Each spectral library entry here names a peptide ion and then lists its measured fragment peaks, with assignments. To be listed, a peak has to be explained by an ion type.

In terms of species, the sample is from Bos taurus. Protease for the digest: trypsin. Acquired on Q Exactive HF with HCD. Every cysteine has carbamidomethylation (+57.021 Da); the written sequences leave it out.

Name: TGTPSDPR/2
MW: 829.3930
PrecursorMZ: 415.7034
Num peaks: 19
112.086 16 imm. R-NH3
131.080 23 a2
158.091 20 y1-NH3
159.077 144 b2
175.119 149 y1
232.132 19 a3
242.116 13 b3-H2O
254.162 25 y2-H2O
255.147 32 y2-NH3
260.125 59 b3
272.172 999 y2
282.108 31 internal PSD-H2O
286.145 77 y5++
300.119 122 internal PSD
327.661 14 y6-H2O++
474.230 38 y4
541.226 32 b6-H2O
571.283 148 y5
729.358 18 y7
Posterior probability: 99%

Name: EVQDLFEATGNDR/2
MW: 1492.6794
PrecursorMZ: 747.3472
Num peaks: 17
120.081 244 imm. F
175.119 504 y1
201.123 357 a2
211.109 190 b2-H2O
229.120 108 b2
339.165 230 b3-H2O
357.174 148 b3
454.192 354 b4-H2O
461.213 111 y4
562.252 261 y5
624.285 123 y11-H2O++
633.292 534 y6
762.335 607 y7
909.403 999 y8
1022.487 278 y9
1137.506 425 y10
1265.579 190 y11
Posterior probability: 99%

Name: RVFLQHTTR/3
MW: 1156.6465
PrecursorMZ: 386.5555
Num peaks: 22
110.071 988 imm. H
120.080 183 b2-NH3++
158.092 117 y1-NH3
175.119 999 y1
239.115 113 internal HT
248.638 183 y4-H2O++
256.179 129 b2
257.640 266 y4++
266.126 132 internal QH
276.166 153 y2
375.257 89 a3
377.213 743 y3
380.550 236 precursor-H2O+++
380.883 295 precursor-NH3+++
403.245 608 b3
496.263 160 y4-H2O
514.271 604 y4
516.331 474 b4
616.391 259 a5
625.306 211 y5-NH3
642.336 147 y5
644.385 385 b5
Posterior probability: 99%

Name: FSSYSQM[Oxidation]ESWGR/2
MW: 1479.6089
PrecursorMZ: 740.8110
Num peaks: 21
120.081 803 imm. F
136.076 325 imm. Y
175.119 514 y1
207.112 582 a2
217.098 465 b2-H2O
232.139 354 y2
235.107 336 b2
304.130 616 b3-H2O
418.218 188 y3
505.247 461 y4
634.296 499 y5
781.329 531 y6
845.393 291 y7-CH4SO
909.391 356 y7
932.422 999 y8-CH4SO
996.413 897 y8
1095.486 326 y9-CH4SO
1159.483 253 y9
1182.510 405 y10-CH4SO
1246.524 275 y10
1333.561 160 y11
Posterior probability: 99%

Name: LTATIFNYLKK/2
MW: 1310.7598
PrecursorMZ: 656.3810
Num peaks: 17
120.081 290 imm. F
129.102 524 y1-H2O
136.076 250 imm. Y
147.112 212 y1
187.144 999 a2
197.128 642 b2-H2O
215.139 574 b2
268.166 394 b3-H2O
275.208 200 y2
369.209 231 b4-H2O
391.199 239 internal NYL
425.183 189 internal FNY
812.463 735 y6
925.552 337 y7
1026.598 499 y8
1097.640 657 y9
1198.680 254 y10
Posterior probability: 90%

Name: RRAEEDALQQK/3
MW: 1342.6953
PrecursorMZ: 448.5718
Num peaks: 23
129.102 360 y1-H2O
130.086 168 y1-NH3
147.113 227 y1
257.159 127 y2-H2O
258.144 237 y2-NH3
275.171 54 y2
321.668 96 b5++
379.183 999 b6++
386.204 72 y3-NH3
414.701 889 b7++
442.896 254 precursor-NH3+++
471.243 900 b8++
496.259 55 b4-NH3
526.758 56 b9-NH3++
535.271 815 b9++
585.298 90 y10-H2O++
587.353 44 y5
590.790 53 b10-NH3++
599.302 140 b10++
740.328 98 b6-NH3
811.366 151 b7-NH3
828.394 86 b7
941.479 100 b8
Posterior probability: 99%